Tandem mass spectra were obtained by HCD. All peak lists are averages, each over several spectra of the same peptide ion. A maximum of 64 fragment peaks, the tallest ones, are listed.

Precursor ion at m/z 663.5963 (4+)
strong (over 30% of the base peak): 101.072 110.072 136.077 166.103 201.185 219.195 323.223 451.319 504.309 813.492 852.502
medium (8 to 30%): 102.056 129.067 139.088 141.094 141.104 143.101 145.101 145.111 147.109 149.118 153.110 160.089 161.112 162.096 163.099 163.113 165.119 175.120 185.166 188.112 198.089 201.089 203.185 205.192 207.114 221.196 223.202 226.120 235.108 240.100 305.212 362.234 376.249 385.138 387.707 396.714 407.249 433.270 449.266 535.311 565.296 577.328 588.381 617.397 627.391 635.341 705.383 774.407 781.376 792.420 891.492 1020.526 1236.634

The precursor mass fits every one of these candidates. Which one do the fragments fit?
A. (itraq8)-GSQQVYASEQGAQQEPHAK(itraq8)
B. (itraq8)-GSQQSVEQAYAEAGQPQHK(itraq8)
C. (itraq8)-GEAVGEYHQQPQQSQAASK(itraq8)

Candidate B, (itraq8)-GSQQSVEQAYAEAGQPQHK(itraq8). Matched b and y ion counts: 6 for A, 13 for B and 2 for C.

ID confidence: 0.99
Annotation: y1 +K(itraq8) (451.32) | y2 +H (588.38) | y4 +PQ (813.49) | y4^2+ (407.25) | y7^2+ +AGQ (535.31) | y9^2+ +AE (635.34) | b1 +(itraq8)-G (362.23) | b2 +S (449.27) | b3 +Q (577.33) | b4 +Q (705.38) | b5 +S (792.42) | b6 +V (891.49) | b7 +E (1020.53) | b5-18 (774.41) | Q immonium (101.07) | E immonium (102.06) | H immonium (110.07) | Y immonium (136.08) | intact tag (305.21)